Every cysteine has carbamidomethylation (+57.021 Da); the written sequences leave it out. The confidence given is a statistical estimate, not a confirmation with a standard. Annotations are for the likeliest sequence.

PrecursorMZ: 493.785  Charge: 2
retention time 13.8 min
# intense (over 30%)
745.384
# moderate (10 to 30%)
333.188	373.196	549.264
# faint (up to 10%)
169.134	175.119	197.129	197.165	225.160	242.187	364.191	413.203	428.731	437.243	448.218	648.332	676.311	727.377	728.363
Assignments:
175.12: y1
333.19: y3
448.22: y4
549.26: y5
648.33: y6
745.38: y7
373.20: y7++
437.24: y8++
242.19: b2
727.38: y7-H2O
728.36: y7-NH3
364.19: y7-H2O++
428.73: y8-NH3++
225.16: b2-NH3
169.13: internal-PV-CO
197.13: internal-PV
413.20: internal-PVTN[+0.9840]
ID: LKPVTN[+0.9840]GTR, very strong, 99%
Formula: C42H75N13O14 | Theoretical neutral mass: 985.5556 Da | Intensity explained: 98% | Backbone bonds with an ion: 7 of 8 | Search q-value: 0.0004 | Protein: Large ribosomal subunit protein uL2 (rplB, O66434) | Organism: Aquifex aeolicus | Measured neutral mass: 985.555 Da | Order not fixed by the main ion series: G7-T8

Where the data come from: The sample is from Aquifex aeolicus. Experimental condition: strain: VF5; material: cells; medium: SME mineral medium with thiosulfate under H2/CO2; time: late exponential phase; extract: total protein extract (5% SDS), S-Trap digestion. The enzyme used for digestion was trypsin. Fragment spectra were generated by HCD and measured on Q Exactive.